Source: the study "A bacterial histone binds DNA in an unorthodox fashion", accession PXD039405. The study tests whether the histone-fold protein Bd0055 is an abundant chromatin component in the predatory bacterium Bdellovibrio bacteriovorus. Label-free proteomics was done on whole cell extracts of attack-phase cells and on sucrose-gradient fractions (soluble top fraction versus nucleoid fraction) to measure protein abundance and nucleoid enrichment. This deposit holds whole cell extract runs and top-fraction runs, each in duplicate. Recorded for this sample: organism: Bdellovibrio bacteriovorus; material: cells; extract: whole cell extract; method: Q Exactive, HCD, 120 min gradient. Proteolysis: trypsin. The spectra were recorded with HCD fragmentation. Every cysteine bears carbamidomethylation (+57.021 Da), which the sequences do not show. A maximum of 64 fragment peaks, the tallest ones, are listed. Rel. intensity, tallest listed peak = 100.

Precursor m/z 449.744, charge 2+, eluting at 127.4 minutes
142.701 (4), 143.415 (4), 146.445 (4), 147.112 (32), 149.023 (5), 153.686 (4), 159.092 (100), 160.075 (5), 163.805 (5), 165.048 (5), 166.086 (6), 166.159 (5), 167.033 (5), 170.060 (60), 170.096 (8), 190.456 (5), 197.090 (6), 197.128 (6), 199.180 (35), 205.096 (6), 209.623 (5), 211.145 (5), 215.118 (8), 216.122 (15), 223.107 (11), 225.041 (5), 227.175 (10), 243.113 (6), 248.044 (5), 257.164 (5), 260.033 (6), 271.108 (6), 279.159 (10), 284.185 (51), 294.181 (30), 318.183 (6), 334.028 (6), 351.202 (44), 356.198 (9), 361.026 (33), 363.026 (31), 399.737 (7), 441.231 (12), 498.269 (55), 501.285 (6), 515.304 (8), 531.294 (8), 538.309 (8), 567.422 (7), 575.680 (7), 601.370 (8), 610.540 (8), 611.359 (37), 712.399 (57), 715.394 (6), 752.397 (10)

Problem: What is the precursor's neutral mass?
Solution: Multiplying (m/z − 1.00728) by 2 gives a neutral mass of 897.473 Da.

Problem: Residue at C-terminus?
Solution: Lysine, i.e. K.

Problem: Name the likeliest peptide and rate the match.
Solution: WTLFGFK (99%)

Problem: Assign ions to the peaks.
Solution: 147.112 y1 | 159.092 W immonium | 205.096 FG internal | 294.181 y2 | 318.183 LFG internal | 351.202 y3 | 441.231 prec-NH3^2 | 498.269 y4 | 611.359 y5 | 712.399 y6

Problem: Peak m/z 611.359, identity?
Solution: The peak at m/z 611.359 is assigned to y5, which represents the last 5 residues (LFGFK), charge 1+.

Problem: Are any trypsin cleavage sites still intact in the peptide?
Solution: Zero missed sites.

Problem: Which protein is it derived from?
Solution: Esterase (B9G79_14775, A0A1Z3NB82, Bdellovibrio bacteriovorus), residues 124 to 130.

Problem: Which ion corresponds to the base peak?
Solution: m/z 159.092: W immonium, the immonium ion of tryptophan.